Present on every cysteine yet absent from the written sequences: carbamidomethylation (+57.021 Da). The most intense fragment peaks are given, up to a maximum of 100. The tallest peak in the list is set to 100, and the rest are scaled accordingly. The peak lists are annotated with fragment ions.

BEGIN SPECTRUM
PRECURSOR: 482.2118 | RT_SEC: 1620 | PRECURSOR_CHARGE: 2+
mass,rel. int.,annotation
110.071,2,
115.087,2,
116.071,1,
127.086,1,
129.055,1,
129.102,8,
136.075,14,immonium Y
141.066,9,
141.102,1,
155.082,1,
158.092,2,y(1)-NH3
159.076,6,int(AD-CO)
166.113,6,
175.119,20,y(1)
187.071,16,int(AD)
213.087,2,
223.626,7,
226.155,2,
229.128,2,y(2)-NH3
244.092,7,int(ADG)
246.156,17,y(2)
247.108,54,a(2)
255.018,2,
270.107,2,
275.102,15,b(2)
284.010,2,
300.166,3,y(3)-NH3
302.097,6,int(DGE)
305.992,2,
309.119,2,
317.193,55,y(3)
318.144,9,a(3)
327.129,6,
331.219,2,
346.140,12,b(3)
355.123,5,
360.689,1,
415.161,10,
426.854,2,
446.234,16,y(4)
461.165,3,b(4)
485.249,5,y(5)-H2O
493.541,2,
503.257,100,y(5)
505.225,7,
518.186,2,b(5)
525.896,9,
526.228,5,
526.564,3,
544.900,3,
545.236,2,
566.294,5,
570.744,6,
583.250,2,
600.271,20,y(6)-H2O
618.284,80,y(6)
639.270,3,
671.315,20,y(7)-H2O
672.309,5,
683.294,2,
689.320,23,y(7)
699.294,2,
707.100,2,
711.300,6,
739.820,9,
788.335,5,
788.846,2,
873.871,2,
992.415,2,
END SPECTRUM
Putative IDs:
#1 [Gln->pyro-Glu]-QYADGEAAR (prob. 99%)
Calculated monoisotopic mass: 962.4094 Da
Mass error: -0.3 ppm
Source protein: Glycine N-methyltransferase (GNMT, Q14749)
Observed mass: 962.409 Da
Stretches of unproven order: Q1-Y2

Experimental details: Biological source: Homo sapiens. Fragmentation method: HCD.